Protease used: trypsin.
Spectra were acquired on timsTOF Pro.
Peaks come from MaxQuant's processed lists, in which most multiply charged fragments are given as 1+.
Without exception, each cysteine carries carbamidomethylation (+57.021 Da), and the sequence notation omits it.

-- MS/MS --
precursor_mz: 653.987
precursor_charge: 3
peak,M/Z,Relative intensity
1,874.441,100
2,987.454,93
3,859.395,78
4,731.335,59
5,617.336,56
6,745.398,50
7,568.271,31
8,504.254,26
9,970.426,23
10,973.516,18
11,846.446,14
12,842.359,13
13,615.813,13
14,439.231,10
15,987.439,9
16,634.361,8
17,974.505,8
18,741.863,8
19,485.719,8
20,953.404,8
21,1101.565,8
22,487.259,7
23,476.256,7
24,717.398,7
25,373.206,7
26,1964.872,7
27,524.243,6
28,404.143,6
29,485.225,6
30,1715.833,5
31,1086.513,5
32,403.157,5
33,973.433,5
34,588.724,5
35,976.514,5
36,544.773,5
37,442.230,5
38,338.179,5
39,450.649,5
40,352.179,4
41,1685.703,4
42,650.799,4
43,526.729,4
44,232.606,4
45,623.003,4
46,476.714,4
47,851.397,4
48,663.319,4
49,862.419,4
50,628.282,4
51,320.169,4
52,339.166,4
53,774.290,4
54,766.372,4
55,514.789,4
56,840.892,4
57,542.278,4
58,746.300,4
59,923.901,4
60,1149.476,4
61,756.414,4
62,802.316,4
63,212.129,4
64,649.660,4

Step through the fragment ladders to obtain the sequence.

Precursor m/z = 653.987, charge = 3+, neutral mass = 1958.939 Da.

y fragments, read from the C-terminus, starting with one water and one proton (19.018):
y2 338.179: +319.161 = a gap that could be R + Y
y3 439.231: +101.052 = T
y4 568.271: +129.040 = E
y5 731.335: +163.064 = Y
y6 859.395: +128.060 = Q
y7 987.454: +128.059 = Q
y8 1086.513: +99.059 = V
Whole peptide (MH+) minus the last y ion: 873.43 = an unread stretch

The b series goes from the N-terminus, and its starting value is a proton (1.007):
b ion 504.254: +503.247 = an unread stretch
b ion 617.336: +113.082 = L/I
b ion 745.398: +128.062 = Q
b ion 874.441: +129.043 = E
b ion 973.516: +99.075 = V
b ion 1101.565: +128.049 = Q

Result: [503.247 Da]LQEVQQYET[319.161 Da], incomplete where a mass is shown. L is written for L/I.

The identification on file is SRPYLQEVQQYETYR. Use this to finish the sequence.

- SRPY: calculated 503.249, observed 503.247
- YR: calculated 319.164, observed 319.161
Calculated mass 1958.949 Da; observed 1958.939 Da.

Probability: 99%
Peak assignments: 320.17 (y2-18), 338.18 (y2), 373.21 (b6^2), 439.23 (y3), 485.23 (y7-18^2), 485.72 (y7-17^2), 487.26 (b8^2), 504.25 (b4), 542.28 (b9-18^2), 568.27 (y4), 617.34 (b5), 663.32 (y10-18^2), 717.40 (a6), 731.34 (y5), 745.40 (b6), 842.36 (y6-17), 846.45 (a7), 859.40 (y6), 874.44 (b7), 970.43 (y7-17), 973.52 (b8), 987.45 (y7), 1086.51 (y8), 1101.57 (b9)